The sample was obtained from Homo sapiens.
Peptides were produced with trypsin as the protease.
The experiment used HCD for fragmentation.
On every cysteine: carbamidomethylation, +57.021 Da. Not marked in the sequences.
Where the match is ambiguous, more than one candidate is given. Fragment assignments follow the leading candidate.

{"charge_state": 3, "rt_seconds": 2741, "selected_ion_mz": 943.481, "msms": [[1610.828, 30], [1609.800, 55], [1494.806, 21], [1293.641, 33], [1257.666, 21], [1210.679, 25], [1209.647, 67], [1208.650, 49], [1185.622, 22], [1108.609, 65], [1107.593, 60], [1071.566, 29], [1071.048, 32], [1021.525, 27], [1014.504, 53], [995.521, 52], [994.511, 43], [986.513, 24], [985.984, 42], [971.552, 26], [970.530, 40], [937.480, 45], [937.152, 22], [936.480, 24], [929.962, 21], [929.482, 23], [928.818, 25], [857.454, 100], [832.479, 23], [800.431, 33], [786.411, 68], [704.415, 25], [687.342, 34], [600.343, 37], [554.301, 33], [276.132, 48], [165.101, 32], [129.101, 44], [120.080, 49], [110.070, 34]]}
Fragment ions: [(600.34, "y5"), (786.41, "y6"), (970.53, "y8"), (1107.59, "y9"), (554.30, "y9++"), (1208.65, "y10"), (936.48, "y16++"), (1014.50, "y18++"), (1071.05, "y19++"), (1293.64, "y23++"), (687.34, "b6"), (800.43, "b7"), (857.45, "b8"), (1257.67, "b12"), (985.98, "b18++"), (1021.53, "b19++"), (937.15, "p-H2O+++"), (937.48, "p-NH3+++"), (276.13, "internal-QF"), (110.07, "H immonium"), (120.08, "F immonium"), (1209.65, "y10 13C")]
Suggested sequence: KLGCEVLGVSVDSQFTHLAWINTPR picked at isotope +1
Estimated confidence: probable
Mods: only the fixed ones
Explained intensity: 62%
Backbone bonds with an ion: 12 of 24
From protein: Peroxiredoxin-2 (PRDX2, P32119)
Position in protein: 67-91
Protein's organism: Homo sapiens
Observed mass: 2827.421 Da (M+1 peak)